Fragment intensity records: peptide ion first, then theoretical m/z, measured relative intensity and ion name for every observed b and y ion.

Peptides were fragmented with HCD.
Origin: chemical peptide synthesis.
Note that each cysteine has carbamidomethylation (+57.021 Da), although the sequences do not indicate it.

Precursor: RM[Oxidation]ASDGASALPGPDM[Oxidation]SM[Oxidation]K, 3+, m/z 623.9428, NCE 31
147.113 7 y1+
353.153 7 b7++
370.651 5 y6++
396.669 13 b8++
432.187 5 b9++
447.688 74 y8++
504.230 4 y9++
528.216 6 y4+
577.240 3 b5+
634.261 6 b6+
705.298 8 b7+
740.295 6 y6+
792.331 14 b8+
797.317 10 y7+
863.368 82 b9+
894.370 100 y8+
976.452 29 b10+

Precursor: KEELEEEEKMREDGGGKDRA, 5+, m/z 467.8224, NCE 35
245.143 5 y4++
246.156 34 y2+
258.145 22 b2+
273.653 13 y5++
302.164 20 y6++
330.675 100 y7++
354.176 22 y10+++
361.183 61 y3+
387.187 53 b3+
388.188 21 y8++
397.856 10 y11+++
440.554 31 y12+++
477.898 39 b11+++
483.569 48 y13+++
489.278 9 y4+
500.271 53 b4+
520.912 94 b12+++
526.583 34 y14+++
530.760 30 y10++
546.299 15 y5+
569.597 65 y15+++
596.280 75 y11++
603.321 12 y6+
612.611 34 y16+++
629.314 23 b5+
638.292 7 b10++
650.306 13 y17+++
660.328 89 y12++
660.342 89 y7+
716.343 9 b11++
724.849 42 y13++
758.357 7 b6+
775.369 7 y8+
789.370 26 y14++
853.892 8 y15++
904.412 7 y9+
918.413 9 y16++

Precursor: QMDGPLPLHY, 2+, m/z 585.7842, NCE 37
182.081 25 y1+
260.106 3 b2+
319.140 100 y2+
370.211 2 y6++
432.224 9 y3+
529.277 62 y4+
642.361 8 y5+
739.414 6 y6+
796.435 10 y7+
911.462 12 y8+
1042.503 3 y9+

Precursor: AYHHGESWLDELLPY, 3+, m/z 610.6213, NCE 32
182.081 3 y1+
235.108 1 b2+
279.134 100 y2+
348.148 1 b6++
372.167 1 b3+
391.664 1 b7++
392.218 2 y3+
484.704 4 b8++
509.226 1 b4+
541.246 5 b9++
566.247 1 b5+
598.760 26 b10++
663.281 37 b11++
695.290 2 b6+
719.823 9 b12++
776.365 1 b13++
782.322 1 b7+
968.401 2 b8+
1081.485 3 b9+
1196.512 2 b10+
1325.555 5 b11+
1438.639 2 b12+

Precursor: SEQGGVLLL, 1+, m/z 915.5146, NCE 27
217.082 13 b2+
245.186 8 y2+
345.140 23 b3+
358.270 4 y3+
402.162 8 b4+
457.338 3 y4+
459.183 31 b5+
558.252 100 b6+
571.381 2 y6+
671.336 93 b7+
699.440 11 y7+
784.420 45 b8+

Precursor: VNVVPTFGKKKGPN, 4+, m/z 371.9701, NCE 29
214.119 100 b2+
230.114 8 y2+
287.135 9 y3+
313.187 51 b3+
358.542 28 y10+++
364.724 19 y7++
415.230 9 y4+
438.259 38 y8++
488.782 23 y9++
537.309 69 y10++
543.325 17 y5+
586.843 12 y11++
728.441 21 y7+
875.510 10 y8+

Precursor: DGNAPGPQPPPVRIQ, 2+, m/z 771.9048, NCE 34
147.076 5 y1+
173.056 3 b2+
260.160 2 y2+
287.099 22 b3+
358.136 9 b4+
403.748 17 y7++
416.262 4 y3+
455.188 1 b5+
512.210 1 b6+
515.330 1 y4+
516.303 4 y9++
544.814 1 y10++
593.341 29 y11++
609.263 1 b7+
612.383 6 y5+
628.859 4 y12++
709.436 18 y6+
737.321 2 b8+
806.488 100 y7+
934.547 3 y8+
1031.600 10 y9+
1088.621 11 y10+
1185.674 27 y11+
1256.711 1 y12+
1283.649 1 b13+

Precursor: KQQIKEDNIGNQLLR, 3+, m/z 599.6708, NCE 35
175.119 20 y1+
257.161 6 b2+
288.203 8 y2+
385.219 5 b3+
401.287 10 y3+
435.738 9 b7++
492.759 6 b8++
498.303 10 b4+
529.346 10 y4+
634.833 2 b11++
643.389 18 y5+
650.354 6 y11++
700.410 100 y6+
706.896 3 y12++
755.441 2 b6+
770.926 2 y13++
813.494 15 y7+
870.468 8 b7+
927.537 12 y8+
1042.564 8 y9+
1171.607 8 y10+
1299.702 3 y11+